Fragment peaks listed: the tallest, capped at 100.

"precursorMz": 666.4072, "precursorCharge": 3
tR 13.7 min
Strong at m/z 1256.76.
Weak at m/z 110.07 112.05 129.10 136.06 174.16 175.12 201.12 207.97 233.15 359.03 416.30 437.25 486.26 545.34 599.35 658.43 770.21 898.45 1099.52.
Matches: unassigned

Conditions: Proteins were subjected to digestion with trypsin. Instrument used: Q Exactive.